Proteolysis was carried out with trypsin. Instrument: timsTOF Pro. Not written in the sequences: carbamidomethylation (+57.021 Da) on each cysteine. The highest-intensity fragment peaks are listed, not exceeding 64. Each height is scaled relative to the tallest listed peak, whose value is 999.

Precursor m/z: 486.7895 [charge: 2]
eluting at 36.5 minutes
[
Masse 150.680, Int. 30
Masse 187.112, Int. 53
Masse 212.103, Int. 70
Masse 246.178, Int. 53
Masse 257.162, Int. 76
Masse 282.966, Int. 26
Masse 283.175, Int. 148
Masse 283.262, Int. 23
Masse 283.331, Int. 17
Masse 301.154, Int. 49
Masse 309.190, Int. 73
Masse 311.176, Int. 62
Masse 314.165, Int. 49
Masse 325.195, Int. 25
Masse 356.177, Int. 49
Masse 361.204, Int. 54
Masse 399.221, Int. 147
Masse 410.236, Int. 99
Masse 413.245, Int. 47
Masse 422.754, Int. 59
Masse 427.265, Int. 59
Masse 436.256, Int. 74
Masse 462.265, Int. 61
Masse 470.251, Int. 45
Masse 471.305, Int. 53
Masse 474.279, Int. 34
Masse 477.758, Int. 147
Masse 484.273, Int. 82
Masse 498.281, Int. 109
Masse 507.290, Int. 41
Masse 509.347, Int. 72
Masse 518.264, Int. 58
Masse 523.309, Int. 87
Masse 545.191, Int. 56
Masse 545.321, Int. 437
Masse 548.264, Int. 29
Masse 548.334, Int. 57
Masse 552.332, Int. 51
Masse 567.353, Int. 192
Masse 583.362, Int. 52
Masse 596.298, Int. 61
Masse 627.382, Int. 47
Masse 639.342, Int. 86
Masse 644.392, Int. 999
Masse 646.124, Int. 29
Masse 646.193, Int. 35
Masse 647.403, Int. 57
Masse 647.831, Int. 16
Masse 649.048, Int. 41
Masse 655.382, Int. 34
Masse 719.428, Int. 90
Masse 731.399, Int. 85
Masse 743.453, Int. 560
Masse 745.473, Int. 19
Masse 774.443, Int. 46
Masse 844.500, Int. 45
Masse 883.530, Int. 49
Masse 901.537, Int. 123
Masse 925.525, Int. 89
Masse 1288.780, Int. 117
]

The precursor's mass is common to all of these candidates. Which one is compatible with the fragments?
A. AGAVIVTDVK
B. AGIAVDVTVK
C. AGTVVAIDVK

Option: C; peptide: AGTVVAIDVK.

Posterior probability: 0.99
What each peak is: 212.103 = b3-H2O, 246.178 = y2, 361.204 = y3, 399.221 = VAID internal, 410.236 = b5-H2O, 422.754 = y8++, 474.279 = y4, 545.321 = y5, 644.392 = y6, 743.453 = y7, 844.500 = y8, 901.537 = y9